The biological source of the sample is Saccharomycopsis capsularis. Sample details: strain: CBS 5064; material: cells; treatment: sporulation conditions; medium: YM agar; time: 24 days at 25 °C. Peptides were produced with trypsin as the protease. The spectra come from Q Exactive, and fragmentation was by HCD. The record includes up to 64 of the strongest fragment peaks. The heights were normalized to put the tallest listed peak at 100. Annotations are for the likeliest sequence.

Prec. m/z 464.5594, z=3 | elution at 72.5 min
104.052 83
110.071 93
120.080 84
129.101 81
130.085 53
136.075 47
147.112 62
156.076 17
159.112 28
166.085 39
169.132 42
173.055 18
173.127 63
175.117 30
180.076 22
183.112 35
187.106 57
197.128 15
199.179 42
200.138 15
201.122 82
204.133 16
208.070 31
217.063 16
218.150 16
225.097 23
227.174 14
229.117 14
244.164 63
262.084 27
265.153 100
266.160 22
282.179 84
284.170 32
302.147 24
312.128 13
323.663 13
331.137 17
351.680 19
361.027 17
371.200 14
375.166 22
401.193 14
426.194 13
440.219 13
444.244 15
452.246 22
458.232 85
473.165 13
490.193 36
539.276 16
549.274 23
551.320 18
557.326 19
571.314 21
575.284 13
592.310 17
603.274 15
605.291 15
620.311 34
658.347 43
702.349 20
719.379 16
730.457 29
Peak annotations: 104.052 [Imm-M], 110.071 [Imm-H], 129.101 [y1-H2O], 130.085 [y1-NH3], 147.112 [y1], 200.138 [a2], 266.160 [y2-H2O], 284.170 [y2], 312.128 [int SSH], 371.200 [y3], 440.219 [y4-H2O], 458.232 [y4], 490.193 [int NIDM[+15.9949]], 539.276 [b5-CH4SO], 571.314 [y5], 575.284 [a5], 603.274 [b5], 658.347 [y6]
Peptide call: LNIDM[+15.9949]MSISSHK
ID confidence: favoured, 70%
Competing matches: LNIDMM[+15.9949]SISSHK (outside chance, 25%)
Localization is not certain.